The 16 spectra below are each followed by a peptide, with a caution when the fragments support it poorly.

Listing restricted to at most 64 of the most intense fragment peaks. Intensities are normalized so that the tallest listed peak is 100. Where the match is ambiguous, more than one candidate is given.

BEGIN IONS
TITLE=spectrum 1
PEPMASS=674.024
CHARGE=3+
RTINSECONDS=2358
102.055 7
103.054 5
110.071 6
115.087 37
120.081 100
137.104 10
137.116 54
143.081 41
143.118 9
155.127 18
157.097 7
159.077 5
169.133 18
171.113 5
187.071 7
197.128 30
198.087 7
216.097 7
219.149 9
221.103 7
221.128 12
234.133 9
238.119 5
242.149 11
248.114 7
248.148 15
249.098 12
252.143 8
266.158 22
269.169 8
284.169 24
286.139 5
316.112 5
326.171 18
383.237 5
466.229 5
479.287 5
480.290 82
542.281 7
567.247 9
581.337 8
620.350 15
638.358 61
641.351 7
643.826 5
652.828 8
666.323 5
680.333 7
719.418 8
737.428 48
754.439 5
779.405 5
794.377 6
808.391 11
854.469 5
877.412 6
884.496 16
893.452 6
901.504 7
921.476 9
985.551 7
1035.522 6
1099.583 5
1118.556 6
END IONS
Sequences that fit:
1. AAVGEEK[Label:13C(6)15N(2)]DINTFVGTPVEK[Label:13C(6)15N(2)] (prob. 0.99)
Molecular formula: C76[13C]12H142N18[15N]4O31 | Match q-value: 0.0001
Annotated peaks: imm(E) (102.055); a2 (115.087); imm(F) (120.081); y1-H2O (137.116); b2 (143.081); internal-AV-CO (143.118); y1 (155.127); internal-VG (157.097); internal-GT (159.077); internal-PV-CO (169.133); internal-AV (171.113); internal-GE (187.071); internal-PV (197.128); internal-NT-H2O (198.087); internal-NT (216.097); b3 (242.149); internal-K[Label:13C(6)15N(2)]D (252.143); y2-H2O (266.158); y2 (284.169); internal-VGE (286.139); internal-GEE (316.112); internal-PVE (326.171); y3 (383.237); y4 (480.290); y5 (581.337); y6-H2O (620.350); y6 (638.358); y7-H2O (719.418); y7 (737.428); b8 (808.391); y8 (884.496); b9 (921.476); y9 (985.551); b10 (1035.522); y10 (1099.583); b11-H2O (1118.556)

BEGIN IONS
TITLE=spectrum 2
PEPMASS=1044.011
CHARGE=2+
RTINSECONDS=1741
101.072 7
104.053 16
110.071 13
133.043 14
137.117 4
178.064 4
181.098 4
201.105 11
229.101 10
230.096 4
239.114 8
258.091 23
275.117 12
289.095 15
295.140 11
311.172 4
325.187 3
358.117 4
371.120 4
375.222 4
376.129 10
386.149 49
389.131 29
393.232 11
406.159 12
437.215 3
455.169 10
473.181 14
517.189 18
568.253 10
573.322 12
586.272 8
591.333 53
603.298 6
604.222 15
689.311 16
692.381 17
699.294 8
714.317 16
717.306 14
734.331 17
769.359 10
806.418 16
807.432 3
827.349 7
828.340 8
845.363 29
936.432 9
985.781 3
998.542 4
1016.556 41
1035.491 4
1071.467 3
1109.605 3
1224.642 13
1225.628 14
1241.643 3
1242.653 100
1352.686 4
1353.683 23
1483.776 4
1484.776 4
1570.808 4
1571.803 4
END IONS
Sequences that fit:
1. MPC[Carbamidomethyl]QSLQPEPINTPTHTK[Label:13C(6)15N(2)] (prob. 0.99)
Molecular formula: C82[13C]6H143N23[15N]2O29S2 | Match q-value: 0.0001
Annotated peaks: imm(Q) (101.072); imm(M) (104.053); imm(H) (110.071); imm(C(cam)) (133.043); y1-H2O (137.117); a2 (201.105); b2 (229.101); internal-PC[Carbamidomethyl]-CO (230.096); internal-TH (239.114); internal-PC[Carbamidomethyl] (258.091); internal-C[Carbamidomethyl]Q (289.095); internal-PIN (325.187); internal-C[Carbamidomethyl]QS-H2O (358.117); b3-H2O (371.120); y3-H2O (375.222); internal-C[Carbamidomethyl]QS (376.129); internal-PC[Carbamidomethyl]Q (386.149); b3 (389.131); y3 (393.232); internal-TPTH (437.215); internal-PC[Carbamidomethyl]QS (473.181); b4 (517.189); y5-H2O (573.322); y5 (591.333); b5 (604.222); a6 (689.311); y6 (692.381); b6-H2O (699.294); b6 (717.306); y7 (806.418); b7-H2O (827.349); b7-NH3 (828.340); b7 (845.363); y9-H2O (998.542); y9 (1016.556); p-NH3(2+) (1035.491); b9 (1071.467); y11-H2O (1224.642); y11-NH3 (1225.628); y11 (1242.653); y12-H2O (1352.686); y12-NH3 (1353.683)

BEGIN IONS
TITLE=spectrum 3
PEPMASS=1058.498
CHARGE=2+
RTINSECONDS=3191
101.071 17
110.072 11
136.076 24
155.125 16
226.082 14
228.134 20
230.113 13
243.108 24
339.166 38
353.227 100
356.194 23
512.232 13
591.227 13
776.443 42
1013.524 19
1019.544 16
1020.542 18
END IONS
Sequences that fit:
1. QNLYDLDEDDDGIASVPTK[Label:13C(6)15N(2)] (prob. 0.60)
Annotated peaks: a1 (101.071); imm(Y) (136.076); y1 (155.125); b2-NH3 (226.082); internal-NL (228.134); b2 (243.108); b3-NH3 (339.166); y3 (353.227); b3 (356.194)

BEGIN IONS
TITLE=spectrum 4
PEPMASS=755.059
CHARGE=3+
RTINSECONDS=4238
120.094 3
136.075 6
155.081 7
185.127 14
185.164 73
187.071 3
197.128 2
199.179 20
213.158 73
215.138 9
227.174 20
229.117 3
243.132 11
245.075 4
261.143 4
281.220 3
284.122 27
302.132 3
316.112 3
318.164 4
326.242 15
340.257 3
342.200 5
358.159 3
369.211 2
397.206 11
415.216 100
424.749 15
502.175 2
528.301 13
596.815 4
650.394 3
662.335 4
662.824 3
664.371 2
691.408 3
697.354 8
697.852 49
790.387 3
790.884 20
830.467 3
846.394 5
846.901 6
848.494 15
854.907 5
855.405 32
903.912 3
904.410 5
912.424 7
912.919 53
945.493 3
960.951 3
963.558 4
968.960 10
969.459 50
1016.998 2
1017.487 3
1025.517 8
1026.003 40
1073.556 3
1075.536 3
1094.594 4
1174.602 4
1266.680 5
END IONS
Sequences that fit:
1. LVILDEADAMTQDAQNALR[Label:13C(6)15N(4)]R[Label:13C(6)15N(4)] (prob. 0.99)
Molecular formula: C81[13C]12H159N21[15N]8O33S | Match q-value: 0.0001
Annotated peaks: y1 (185.127); a2 (185.164); internal-AD (187.071); internal-IL-CO (199.179); b2 (213.158); internal-IL (227.174); internal-LD (229.117); internal-DE (245.075); internal-DEA (316.112); b3 (326.242); internal-ILD (342.200); internal-LDE (358.159); y7(2+) (424.749); y10(2+) (596.815); y11(2+) (662.335); y12(2+) (697.852); y14(2+) (790.884); y15-H2O(2+) (846.394); y15-H2O(2+) 13C (846.901); y7 (848.494); y15(2+) (855.405); y16-H2O(2+) (903.912); y16-NH3(2+) (904.410); y16(2+) (912.919); y17-NH3(2+) (960.951); y17(2+) (969.459); y18-H2O(2+) (1016.998); y18-NH3(2+) (1017.487); y18(2+) (1026.003); y9-H2O (1073.556); y19(2+) (1075.536); y10-H2O (1174.602)

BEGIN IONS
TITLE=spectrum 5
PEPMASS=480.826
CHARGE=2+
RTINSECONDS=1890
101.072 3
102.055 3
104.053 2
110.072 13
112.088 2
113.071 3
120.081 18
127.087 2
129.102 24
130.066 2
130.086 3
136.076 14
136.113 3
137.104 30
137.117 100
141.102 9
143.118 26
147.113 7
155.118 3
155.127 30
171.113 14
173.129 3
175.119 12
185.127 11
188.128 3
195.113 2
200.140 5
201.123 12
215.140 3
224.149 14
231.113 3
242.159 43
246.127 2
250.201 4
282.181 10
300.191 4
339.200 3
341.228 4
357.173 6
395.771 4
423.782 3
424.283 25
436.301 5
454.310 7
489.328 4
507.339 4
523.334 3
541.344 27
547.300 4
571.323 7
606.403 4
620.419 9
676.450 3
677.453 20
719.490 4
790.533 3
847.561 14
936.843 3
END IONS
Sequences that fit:
1. LGLK[Label:13C(6)15N(2)]SLVSK[Label:13C(6)15N(2)] (prob. 0.75)
2. LGIK[Label:13C(6)15N(2)]SLVSK[Label:13C(6)15N(2)] (prob. 0.25)
The I/L forms fit the peaks equally well.
Annotated peaks for the leading candidate: y1-H2O (137.117); a2 (143.118); y1 (155.127); b2 (171.113); internal-SL-CO (173.129); internal-SL (201.123); y2-H2O (224.149); y2 (242.159); internal-LK[Label:13C(6)15N(2)] (250.201); internal-SLV-H2O (282.181); internal-SLV (300.191); y3 (341.228); y7(2+) (395.771); y8(2+) (424.283); y4-H2O (436.301); y4 (454.310); b5-H2O (489.328); b5 (507.339); y5-H2O (523.334); y5 (541.344); b6 (620.419); y6 (677.453); b7 (719.490); y7 (790.533); y8 (847.561)

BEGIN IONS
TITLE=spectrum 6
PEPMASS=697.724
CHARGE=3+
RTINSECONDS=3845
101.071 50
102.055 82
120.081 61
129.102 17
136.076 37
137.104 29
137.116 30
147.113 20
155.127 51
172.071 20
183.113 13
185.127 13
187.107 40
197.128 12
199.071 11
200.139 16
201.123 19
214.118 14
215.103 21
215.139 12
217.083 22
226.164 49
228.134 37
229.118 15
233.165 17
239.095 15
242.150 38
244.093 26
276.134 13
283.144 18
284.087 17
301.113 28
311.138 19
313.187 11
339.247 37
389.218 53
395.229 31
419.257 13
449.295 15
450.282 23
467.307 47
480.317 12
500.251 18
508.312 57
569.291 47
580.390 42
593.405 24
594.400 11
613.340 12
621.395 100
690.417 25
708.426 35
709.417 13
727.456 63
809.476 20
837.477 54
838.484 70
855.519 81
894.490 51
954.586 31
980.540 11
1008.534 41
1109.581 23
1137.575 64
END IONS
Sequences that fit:
1. R[Label:13C(6)15N(4)]VEILSEGNEVQFIQLAK[Label:13C(6)15N(2)] (prob. 0.99)
Molecular formula: C80[13C]12H153N19[15N]6O29 | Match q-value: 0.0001
Annotated peaks: imm(Q) (101.071); imm(E) (102.055); imm(F) (120.081); y1-H2O (137.116); y1 (155.127); internal-GN (172.071); internal-LS-H2O (183.113); internal-LA (185.127); internal-SE-H2O (199.071); internal-VQ-CO (200.139); internal-LS (201.123); internal-SE (217.083); y2 (226.164); internal-VQ (228.134); internal-VE (229.118); internal-IQ (242.150); internal-NE (244.093); internal-QF (276.134); internal-EGN (301.113); internal-QLA (313.187); y3 (339.247); internal-QFI (389.218); b3 (395.229); y4-H2O (449.295); y4-NH3 (450.282); y4 (467.307); a4 (480.317); b4 (508.312); b10(2+) (569.291); y5 (580.390); b5 (621.395); b6-H2O (690.417); b6 (708.426); y6 (727.456); a7 (809.476); b7 (837.477); y7-NH3 (838.484); y7 (855.519); b8 (894.490); y8 (954.586); a9 (980.540); b9 (1008.534); a10 (1109.581); b10 (1137.575)

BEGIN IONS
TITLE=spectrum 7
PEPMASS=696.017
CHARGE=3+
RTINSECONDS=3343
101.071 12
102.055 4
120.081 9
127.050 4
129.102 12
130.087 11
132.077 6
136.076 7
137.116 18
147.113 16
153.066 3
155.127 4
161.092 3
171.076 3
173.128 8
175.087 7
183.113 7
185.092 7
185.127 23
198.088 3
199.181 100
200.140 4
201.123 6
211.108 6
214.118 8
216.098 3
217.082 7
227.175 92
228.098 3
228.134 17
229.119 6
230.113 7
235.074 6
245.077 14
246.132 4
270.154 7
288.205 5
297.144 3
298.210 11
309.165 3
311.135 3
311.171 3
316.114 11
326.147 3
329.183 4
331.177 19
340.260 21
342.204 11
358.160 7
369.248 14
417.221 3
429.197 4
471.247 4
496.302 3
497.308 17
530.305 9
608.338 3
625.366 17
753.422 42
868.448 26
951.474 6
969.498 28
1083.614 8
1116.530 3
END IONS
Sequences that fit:
1. IIILDEADSM[Oxidation]TDGAQQALR[Label:13C(6)15N(4)] (prob. 0.99)
Molecular formula: C80[13C]6H146N20[15N]4O33S | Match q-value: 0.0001
Annotated peaks: imm(Q) (101.071); imm(E) (102.055); y1 (185.127); a2 (199.181); internal-LD-CO (201.123); internal-TD (217.082); b2 (227.175); internal-LD (229.119); internal-SM[Oxidation] (235.074); internal-DE (245.077); y2 (298.210); internal-DEA (316.114); b3 (340.260); internal-ILD (342.204); internal-LDE (358.160); y3 (369.248); internal-LDEA (429.197); internal-ILDE (471.247); y4 (497.308); y5-NH3 (608.338); y5 (625.366); y7 (753.422); y8 (868.448); y9 (969.498); y10 (1116.530)

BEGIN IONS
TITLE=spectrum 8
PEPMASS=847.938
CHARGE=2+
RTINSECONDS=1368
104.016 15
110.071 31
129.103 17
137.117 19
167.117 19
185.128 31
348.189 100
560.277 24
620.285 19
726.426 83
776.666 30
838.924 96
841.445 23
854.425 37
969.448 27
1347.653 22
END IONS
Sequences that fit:
1. R[Label:13C(6)15N(4)]VSISEGDDK[Label:13C(6)15N(2)]IEYR[Label:13C(6)15N(4)] (prob. 0.85)
Molecular formula: C52[13C]18H115N11[15N]10O26 | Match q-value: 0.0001
Annotated peaks: y1-H2O (167.117); y1 (185.128); y2 (348.189); y5 (726.426); p-H2O(2+) (838.924); y6 (841.445); b8 (854.425); b9 (969.448)

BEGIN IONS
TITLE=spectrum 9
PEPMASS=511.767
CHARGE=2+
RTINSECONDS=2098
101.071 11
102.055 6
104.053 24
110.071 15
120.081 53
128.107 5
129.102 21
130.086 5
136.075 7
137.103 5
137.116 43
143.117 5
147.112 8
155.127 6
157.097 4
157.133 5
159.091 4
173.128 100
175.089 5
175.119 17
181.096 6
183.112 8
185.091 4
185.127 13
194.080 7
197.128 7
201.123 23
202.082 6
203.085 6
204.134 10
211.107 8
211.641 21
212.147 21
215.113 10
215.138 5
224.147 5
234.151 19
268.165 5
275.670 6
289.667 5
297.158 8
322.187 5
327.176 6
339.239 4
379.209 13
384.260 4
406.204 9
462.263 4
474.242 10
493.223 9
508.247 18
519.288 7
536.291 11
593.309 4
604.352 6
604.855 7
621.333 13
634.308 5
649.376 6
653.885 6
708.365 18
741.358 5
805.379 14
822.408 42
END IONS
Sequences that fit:
1. SLNSIE[Carbamidomethyl]FR (prob. 0.70)
Annotated peaks: imm(F) (120.081); a2 (173.128); y1 (175.119); b2-H2O (183.112); b2 (201.123); internal-NS (202.082); b3-H2O (297.158); y2 (322.187); y3 (508.247); y4 (621.333); y5 (708.365); y6-NH3 (805.379); y6 (822.408)

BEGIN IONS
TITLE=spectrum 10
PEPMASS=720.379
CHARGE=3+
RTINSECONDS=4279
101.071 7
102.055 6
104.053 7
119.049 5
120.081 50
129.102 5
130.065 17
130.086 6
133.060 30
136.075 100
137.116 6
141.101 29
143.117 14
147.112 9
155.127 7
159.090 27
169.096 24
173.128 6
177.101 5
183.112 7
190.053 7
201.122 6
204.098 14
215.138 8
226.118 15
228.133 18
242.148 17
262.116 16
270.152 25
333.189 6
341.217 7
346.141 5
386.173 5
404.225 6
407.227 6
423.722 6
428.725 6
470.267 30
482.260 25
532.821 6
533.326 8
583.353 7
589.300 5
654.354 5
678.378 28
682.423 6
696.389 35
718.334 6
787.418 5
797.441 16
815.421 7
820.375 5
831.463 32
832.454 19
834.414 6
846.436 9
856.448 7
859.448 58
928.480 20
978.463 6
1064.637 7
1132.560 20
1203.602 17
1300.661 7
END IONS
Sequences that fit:
1. VR[Label:13C(6)15N(4)]TDITYPAGFMDVISIDK[Label:13C(6)15N(2)] (prob. 0.99)
Molecular formula: C84[13C]12H153N17[15N]6O30S | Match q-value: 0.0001
Annotated peaks: imm(M) (104.053); imm(F) (120.081); imm(Y) (136.075); y1-H2O (137.116); internal-PA-CO (141.101); y1 (155.127); internal-PA (169.096); internal-IS-CO (173.128); internal-IS-H2O (183.112); internal-IS (201.122); internal-IT (215.138); internal-PAG (226.118); y2 (270.152); internal-MDV (346.141); y4 (470.267); b4 (482.260); y5 (583.353); b6-H2O (678.378); y6 (682.423); b6 (696.389); y7 (797.441); b7 (859.448); y8 (928.480); y10 (1132.560); y11 (1203.602); y12 (1300.661)

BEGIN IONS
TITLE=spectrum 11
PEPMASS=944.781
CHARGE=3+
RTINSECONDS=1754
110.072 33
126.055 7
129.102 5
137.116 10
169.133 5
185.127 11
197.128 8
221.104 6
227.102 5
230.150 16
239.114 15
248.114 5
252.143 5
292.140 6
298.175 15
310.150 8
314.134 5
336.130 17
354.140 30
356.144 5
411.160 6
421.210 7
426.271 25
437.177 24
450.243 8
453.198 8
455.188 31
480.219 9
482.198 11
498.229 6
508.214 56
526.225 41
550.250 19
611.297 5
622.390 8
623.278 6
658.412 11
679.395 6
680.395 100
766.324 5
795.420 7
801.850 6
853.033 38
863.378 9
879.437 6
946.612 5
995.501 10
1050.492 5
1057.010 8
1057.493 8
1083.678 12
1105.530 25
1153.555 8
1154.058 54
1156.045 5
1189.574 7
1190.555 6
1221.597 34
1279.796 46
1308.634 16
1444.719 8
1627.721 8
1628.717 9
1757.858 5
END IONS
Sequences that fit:
1. SEHTAPPPEEPTDK[Label:13C(6)15N(2)]SPEAEDPLGVER[Label:13C(6)15N(4)] (prob. 0.99)
Molecular formula: C107[13C]12H184N26[15N]6O47 | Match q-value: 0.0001
Annotated peaks: imm(H) (110.072); y1 (185.127); internal-HT-H2O (221.104); internal-PE (227.102); internal-HT (239.114); internal-DK[Label:13C(6)15N(2)] (252.143); internal-HTA-H2O (292.140); internal-HTA (310.150); internal-PTD (314.134); b3-H2O (336.130); b3 (354.140); internal-PEE (356.144); internal-PPPE (421.210); b4-H2O (437.177); internal-PTDK[Label:13C(6)15N(2)] (450.243); internal-PPEE (453.198); b4 (455.188); a5 (498.229); b5-H2O (508.214); b5 (526.225); internal-PPPEE (550.250); y11(2+) (611.297); b6 (623.278); y6 (680.395); y7 (795.420); y16(2+) (879.437); y9 (995.501); y19(2+) (1057.010); y20(2+) (1105.530); y21(2+) (1154.058); y22(2+) (1189.574); y11 (1221.597); y12 (1308.634); y16 (1757.858)

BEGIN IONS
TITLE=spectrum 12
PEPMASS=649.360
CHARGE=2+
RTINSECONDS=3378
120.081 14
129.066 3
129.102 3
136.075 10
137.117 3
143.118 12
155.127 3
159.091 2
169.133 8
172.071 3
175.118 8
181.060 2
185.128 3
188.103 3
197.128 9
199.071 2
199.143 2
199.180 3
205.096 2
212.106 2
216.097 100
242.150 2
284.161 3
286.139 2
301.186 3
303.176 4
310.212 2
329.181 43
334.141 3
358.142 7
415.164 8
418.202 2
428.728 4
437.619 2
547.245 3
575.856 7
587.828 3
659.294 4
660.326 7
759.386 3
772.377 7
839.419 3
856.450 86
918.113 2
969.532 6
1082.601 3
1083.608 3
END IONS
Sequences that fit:
1. TNIIPVIED[Carbamidomethyl]AR (prob. 0.75)
Annotated peaks: internal-PV-CO (169.133); y1 (175.118); a2 (188.103); internal-PV (197.128); b2-NH3 (199.071); b2 (216.097); a3 (301.186); internal-IPV (310.212); b3 (329.181); y3 (418.202); y7(2+) (428.728); y4 (547.245); y5 (660.326); y7-NH3 (839.419); y7 (856.450); y8 (969.532)

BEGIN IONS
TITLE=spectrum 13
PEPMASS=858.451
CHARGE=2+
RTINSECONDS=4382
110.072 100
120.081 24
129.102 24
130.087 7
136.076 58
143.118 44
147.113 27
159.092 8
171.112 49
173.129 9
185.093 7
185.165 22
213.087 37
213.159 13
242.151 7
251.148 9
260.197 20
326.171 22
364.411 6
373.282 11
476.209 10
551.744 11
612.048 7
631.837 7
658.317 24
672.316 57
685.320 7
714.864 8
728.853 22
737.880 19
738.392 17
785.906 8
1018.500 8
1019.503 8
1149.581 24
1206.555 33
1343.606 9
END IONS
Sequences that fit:
1. GLAPDLPEDLYHLIK, carrying a sodium ion in place of a proton (+21.982 Da) at an undetermined site (prob. 0.90)
Annotated peaks: imm(H) (110.072); y1-H2O (129.102); y1-NH3 (130.087); imm(Y) (136.076); a2 (143.118); y1 (147.113); b2 (171.112); internal-PD-CO (185.093); internal-PD (213.087); b3 (242.151); internal-HL (251.148); y2 (260.197); internal-PDL (326.171); y3 (373.282); y10(2+) (631.837); b12(2+) (672.316); b13(2+) (728.853); y12(2+) (737.880); y9 (1149.581); b11 (1206.555); b12 (1343.606)

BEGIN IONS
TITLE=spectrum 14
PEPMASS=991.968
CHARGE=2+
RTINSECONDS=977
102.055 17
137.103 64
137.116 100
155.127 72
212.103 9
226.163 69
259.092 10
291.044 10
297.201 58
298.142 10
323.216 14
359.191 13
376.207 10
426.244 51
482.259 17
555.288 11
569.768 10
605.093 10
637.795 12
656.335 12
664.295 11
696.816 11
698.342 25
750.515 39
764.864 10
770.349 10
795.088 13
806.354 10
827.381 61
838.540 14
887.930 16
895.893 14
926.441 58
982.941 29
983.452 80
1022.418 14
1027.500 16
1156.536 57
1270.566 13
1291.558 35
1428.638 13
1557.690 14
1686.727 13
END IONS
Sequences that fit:
1. R[Label:13C(6)15N(4)]SEVSEEVTENGTEEAAK[Label:13C(6)15N(2)] (prob. 0.99)
Molecular formula: C66[13C]12H129N17[15N]6O36 | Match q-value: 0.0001
Annotated peaks: imm(E) (102.055); y1-H2O (137.116); y1 (155.127); y2 (226.163); internal-EE (259.092); y3 (297.201); y4 (426.244); b4 (482.259); y5 (555.288); b10-H2O(2+) (569.768); y6 (656.335); b12(2+) (664.295); b6 (698.342); b14-H2O(2+) (770.349); b7 (827.381); b8 (926.441); p-NH3(2+) (983.452); b9 (1027.500); b10 (1156.536); b11 (1270.566); b13 (1428.638); b14 (1557.690); b15 (1686.727)

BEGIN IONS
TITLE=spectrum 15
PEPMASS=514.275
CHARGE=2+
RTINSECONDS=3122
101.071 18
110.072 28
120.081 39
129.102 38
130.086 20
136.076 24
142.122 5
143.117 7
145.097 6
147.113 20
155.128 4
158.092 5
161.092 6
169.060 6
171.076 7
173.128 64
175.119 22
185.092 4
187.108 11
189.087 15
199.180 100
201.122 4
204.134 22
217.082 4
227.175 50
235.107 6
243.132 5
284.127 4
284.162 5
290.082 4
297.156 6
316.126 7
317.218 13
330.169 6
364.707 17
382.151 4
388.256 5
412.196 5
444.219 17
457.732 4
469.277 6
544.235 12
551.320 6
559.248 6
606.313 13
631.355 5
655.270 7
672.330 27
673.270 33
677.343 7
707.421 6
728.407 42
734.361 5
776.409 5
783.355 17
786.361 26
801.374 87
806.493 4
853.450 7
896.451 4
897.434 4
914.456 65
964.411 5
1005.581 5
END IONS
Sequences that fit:
1. ILELDQFK and a sodium ion in place of a proton (+21.982 Da), position not fixed by the fragments (prob. 0.90)
Annotated peaks: imm(Q) (101.071); imm(F) (120.081); y1-H2O (129.102); y1-NH3 (130.086); y1 (147.113); a2 (199.180); b2 (227.175); internal-LE (243.132); y7(2+) (457.732); y4 (559.248); b5 (606.313); y5 (672.330); b6 (734.361); y6-H2O (783.355); y6 (801.374); y7-H2O (896.451); y7-NH3 (897.434); y7 (914.456)

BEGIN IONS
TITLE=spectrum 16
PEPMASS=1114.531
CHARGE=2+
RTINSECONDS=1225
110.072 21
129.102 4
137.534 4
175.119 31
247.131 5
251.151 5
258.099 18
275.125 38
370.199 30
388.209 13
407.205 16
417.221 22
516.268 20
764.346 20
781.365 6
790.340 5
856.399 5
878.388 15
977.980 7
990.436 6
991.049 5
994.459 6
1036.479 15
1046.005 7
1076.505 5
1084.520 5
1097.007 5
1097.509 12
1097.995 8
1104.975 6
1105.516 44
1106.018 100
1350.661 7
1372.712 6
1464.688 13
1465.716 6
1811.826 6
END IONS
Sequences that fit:
1. HHLQPENPGPGGAAPSLEQNR plus a sodium ion in place of a proton (+21.982 Da), site not determined (prob. 0.40)
Annotated peaks: imm(H) (110.072); y1 (175.119); a2 (247.131); internal-HL (251.151); b2 (275.125); b3-H2O (370.199); b3 (388.209); y3 (417.221); b4 (516.268); b6 (764.346); b7 (878.388); y20(2+) (1046.005); p-NH3(2+) (1106.018)

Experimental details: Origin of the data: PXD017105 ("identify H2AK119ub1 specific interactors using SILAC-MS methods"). Sample source (organism): Homo sapiens. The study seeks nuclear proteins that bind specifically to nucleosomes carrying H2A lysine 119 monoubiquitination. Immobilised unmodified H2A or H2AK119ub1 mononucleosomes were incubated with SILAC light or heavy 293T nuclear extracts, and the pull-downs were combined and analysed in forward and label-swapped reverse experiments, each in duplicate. Conditions of this sample: strain: HEK293T; material: nuclear extract pull-down; extract: mononucleosome pull-down, in-gel digest; bait: H2AK119ub1 mononucleosome and unmodified H2A mononucleosome mixed. Digestion was done with trypsin. Which instrument and fragmentation? Q Exactive and HCD.